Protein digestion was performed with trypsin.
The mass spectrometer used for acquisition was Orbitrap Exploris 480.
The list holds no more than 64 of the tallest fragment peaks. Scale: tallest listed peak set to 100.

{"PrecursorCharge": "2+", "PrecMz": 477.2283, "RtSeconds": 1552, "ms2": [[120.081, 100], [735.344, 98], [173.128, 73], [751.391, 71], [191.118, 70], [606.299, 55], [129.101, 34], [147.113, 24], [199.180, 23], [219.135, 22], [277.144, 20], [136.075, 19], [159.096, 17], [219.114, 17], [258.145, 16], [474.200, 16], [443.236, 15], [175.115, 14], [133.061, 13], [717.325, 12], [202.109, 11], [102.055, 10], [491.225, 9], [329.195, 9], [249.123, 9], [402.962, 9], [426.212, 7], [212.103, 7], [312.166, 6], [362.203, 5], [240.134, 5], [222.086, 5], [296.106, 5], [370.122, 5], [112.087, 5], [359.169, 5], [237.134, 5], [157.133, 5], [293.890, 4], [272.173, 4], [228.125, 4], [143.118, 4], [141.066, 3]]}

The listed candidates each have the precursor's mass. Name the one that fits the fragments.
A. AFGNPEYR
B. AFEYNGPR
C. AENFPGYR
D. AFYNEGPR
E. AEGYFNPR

Which one? B, AFEYNGPR.

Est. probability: 0.99
Fragment assignments: 102.055 -> imm E, 112.087 -> imm R-NH3, 120.081 -> imm F, 136.075 -> imm Y, 191.118 -> a2, 219.114 -> b2, 272.173 -> y2, 312.166 -> y3-NH3, 329.195 -> y3, 359.169 -> y6-H2O^2, 426.212 -> y4-NH3, 443.236 -> y4, 606.299 -> y5, 717.325 -> y6-H2O, 735.344 -> y6